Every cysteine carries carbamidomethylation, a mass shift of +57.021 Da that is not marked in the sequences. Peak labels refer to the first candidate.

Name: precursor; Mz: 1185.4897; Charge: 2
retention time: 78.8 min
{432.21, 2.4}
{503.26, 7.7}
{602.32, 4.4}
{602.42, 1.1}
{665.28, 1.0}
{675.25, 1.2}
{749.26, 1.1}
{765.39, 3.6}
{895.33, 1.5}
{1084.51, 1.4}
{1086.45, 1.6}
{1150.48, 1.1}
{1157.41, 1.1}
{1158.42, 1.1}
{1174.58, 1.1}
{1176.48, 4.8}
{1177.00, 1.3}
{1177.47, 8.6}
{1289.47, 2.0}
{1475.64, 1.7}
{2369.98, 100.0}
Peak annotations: 432.21 (y3) | 503.26 (y4) | 602.32 (y5) | 749.26 (b7-NH3) | 765.39 (y6) | 895.33 (b8) | 1157.41 (b10) | 1158.42 (b10 iso1) | 1176.48 (parent-H2O++) | 1475.64 (y11)
Candidates, best first:
1. AEN(deam)DYATEDFMMWYVAEQR: leaning, 80%

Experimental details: The sample analysed here came from Flavobacterium johnsoniae. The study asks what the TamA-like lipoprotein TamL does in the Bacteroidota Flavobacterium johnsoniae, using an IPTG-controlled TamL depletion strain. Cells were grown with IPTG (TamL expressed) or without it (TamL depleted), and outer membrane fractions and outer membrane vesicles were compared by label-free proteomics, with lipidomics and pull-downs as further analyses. Recorded for this sample: medium: CYE medium. Protease used: trypsin. Mass spectrometer: timsTOF Pro.